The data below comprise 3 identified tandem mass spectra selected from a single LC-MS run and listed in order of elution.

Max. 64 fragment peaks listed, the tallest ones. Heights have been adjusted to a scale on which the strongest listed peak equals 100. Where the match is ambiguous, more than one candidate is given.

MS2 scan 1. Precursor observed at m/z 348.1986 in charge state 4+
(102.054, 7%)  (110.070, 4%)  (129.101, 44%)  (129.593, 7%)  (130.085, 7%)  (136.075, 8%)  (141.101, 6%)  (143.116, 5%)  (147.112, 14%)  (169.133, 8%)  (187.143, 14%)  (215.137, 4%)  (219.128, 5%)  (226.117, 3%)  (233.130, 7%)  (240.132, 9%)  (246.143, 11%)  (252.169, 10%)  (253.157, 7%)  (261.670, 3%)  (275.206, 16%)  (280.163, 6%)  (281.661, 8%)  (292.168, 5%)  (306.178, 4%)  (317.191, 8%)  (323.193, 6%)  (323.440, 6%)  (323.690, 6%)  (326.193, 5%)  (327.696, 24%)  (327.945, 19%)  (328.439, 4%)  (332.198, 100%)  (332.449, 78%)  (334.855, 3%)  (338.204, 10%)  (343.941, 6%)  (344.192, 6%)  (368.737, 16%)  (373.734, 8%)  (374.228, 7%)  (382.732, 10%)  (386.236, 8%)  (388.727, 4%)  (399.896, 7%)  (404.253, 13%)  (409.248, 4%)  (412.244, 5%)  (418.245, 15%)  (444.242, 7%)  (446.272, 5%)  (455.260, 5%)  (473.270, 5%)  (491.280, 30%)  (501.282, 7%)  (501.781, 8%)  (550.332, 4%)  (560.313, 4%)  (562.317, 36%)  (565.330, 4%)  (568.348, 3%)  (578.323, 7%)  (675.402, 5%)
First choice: M[+15.9949]IKPQTLASEKK
Certainty: 99%
Modified residues: oxidation on M1; Elemental formula: C60H108N16O19S; Precursor mass error: -3.2 ppm; Explained intensity: 62%
Fragment matches: [(147.112, "y1"), (275.206, "y2"), (404.253, "y3"), (491.280, "y4"), (246.143, "y4++"), (562.317, "y5"), (281.661, "y5++"), (675.402, "y6"), (338.204, "y6++"), (388.727, "y7++"), (501.282, "y9++"), (565.330, "y10++"), (129.101, "y1-H2O"), (130.085, "y1-NH3"), (129.593, "y2-NH3++"), (386.236, "y3-H2O"), (473.270, "y4-H2O"), (444.242, "y8-NH3++"), (550.332, "b5-CH4SO"), (233.130, "a2"), (332.198, "p-CH4SO++++"), (343.941, "p-NH3++++"), (455.260, "internal KPQT"), (102.054, "immonium E"), (332.449, "p-CH4SO++++ isotope"), (344.192, "p-NH3++++ isotope"), (501.781, "y9++ isotope")]

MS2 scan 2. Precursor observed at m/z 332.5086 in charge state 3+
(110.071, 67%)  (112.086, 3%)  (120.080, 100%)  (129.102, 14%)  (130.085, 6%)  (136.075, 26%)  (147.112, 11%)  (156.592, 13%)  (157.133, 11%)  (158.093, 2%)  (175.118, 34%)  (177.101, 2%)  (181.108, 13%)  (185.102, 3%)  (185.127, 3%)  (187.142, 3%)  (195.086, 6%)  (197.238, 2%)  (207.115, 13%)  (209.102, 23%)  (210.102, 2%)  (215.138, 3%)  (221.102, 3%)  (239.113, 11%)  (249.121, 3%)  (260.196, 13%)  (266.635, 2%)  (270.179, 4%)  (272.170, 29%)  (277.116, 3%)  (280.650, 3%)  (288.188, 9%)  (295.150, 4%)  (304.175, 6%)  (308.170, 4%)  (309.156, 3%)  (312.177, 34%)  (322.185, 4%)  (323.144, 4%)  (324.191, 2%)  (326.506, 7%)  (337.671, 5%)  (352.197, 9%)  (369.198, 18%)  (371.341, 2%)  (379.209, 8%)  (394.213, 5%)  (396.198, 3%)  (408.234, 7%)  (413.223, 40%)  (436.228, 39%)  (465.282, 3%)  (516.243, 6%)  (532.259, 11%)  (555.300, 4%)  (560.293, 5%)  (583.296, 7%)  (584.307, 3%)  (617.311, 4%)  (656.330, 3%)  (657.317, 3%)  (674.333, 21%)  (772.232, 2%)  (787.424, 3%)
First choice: HALGGFTHR
Certainty: 99%
Modified residues: none; Elemental formula: C44H66N16O11; Precursor mass error: -5.7 ppm; Explained intensity: 72%
Fragment matches: [(175.118, "y1"), (312.177, "y2"), (156.592, "y2++"), (413.223, "y3"), (207.115, "y3++"), (560.293, "y4"), (280.650, "y4++"), (617.311, "y5"), (309.156, "y5++"), (674.333, "y6"), (337.671, "y6++"), (787.424, "y7"), (394.213, "y7++"), (209.102, "b2"), (322.185, "b3"), (379.209, "b4"), (436.228, "b5"), (583.296, "b6"), (158.093, "y1-NH3"), (295.150, "y2-NH3"), (396.198, "y3-NH3"), (656.330, "y6-H2O"), (304.175, "b3-H2O"), (181.108, "a2"), (408.234, "a5"), (555.300, "a6"), (326.506, "p-H2O+++"), (157.133, "internal AL-CO"), (185.127, "internal AL"), (221.102, "internal TH-H2O"), (239.113, "internal TH"), (249.121, "internal FT"), (110.071, "immonium H"), (112.086, "immonium R-NH3"), (120.080, "immonium F")]

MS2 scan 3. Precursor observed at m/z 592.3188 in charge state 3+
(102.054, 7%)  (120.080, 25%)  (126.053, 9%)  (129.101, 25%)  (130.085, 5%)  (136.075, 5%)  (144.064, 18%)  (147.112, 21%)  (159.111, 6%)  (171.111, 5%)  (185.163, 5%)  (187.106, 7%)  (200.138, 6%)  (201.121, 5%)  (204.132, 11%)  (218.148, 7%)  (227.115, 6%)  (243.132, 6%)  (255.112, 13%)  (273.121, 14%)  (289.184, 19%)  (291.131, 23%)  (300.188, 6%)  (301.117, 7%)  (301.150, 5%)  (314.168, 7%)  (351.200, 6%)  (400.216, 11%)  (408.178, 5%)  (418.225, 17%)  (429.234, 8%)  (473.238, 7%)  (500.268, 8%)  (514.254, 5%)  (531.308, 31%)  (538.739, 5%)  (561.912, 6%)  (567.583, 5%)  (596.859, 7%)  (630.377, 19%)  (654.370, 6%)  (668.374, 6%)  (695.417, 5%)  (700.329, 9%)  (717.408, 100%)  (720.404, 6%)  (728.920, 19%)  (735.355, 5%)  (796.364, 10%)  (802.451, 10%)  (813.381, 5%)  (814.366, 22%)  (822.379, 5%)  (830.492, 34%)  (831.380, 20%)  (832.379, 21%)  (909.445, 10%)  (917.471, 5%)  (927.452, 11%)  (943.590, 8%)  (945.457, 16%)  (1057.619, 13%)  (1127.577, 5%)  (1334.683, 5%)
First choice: [+42.0106]-EFGDKVNLLSVLEAAK
Certainty: 99%
Modified residues: acetylation on the N-terminus; Elemental formula: C80H131N19O26; Precursor mass error: -9.4 ppm; Explained intensity: 75%
Fragment matches: [(147.112, "y1"), (218.148, "y2"), (289.184, "y3"), (418.225, "y4"), (531.308, "y5"), (630.377, "y6"), (717.408, "y7"), (830.492, "y8"), (1057.619, "y10"), (728.920, "y14++"), (802.451, "y15++"), (832.379, "b7"), (945.457, "b8"), (473.238, "b8++"), (129.101, "y1-H2O"), (130.085, "y1-NH3"), (200.138, "y2-H2O"), (201.121, "y2-NH3"), (400.216, "y4-H2O"), (720.404, "y14-NH3++"), (301.117, "b2-H2O"), (700.329, "b6-H2O"), (814.366, "b7-H2O"), (408.178, "b7-NH3++"), (927.452, "b8-H2O"), (1127.577, "b10-H2O"), (144.064, "a1"), (291.131, "a2"), (917.471, "a8"), (159.111, "internal SV-CO"), (187.106, "internal SV"), (243.132, "internal LE"), (300.188, "internal LSV"), (301.150, "internal GDK"), (314.168, "internal LEA"), (429.234, "internal SVLE"), (102.054, "immonium E"), (120.080, "immonium F")]

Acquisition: Organism of origin: Homo sapiens. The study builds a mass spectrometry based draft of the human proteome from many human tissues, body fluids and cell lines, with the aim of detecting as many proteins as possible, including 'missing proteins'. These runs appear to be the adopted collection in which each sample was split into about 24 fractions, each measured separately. Digested with trypsin. The fragments were produced by HCD.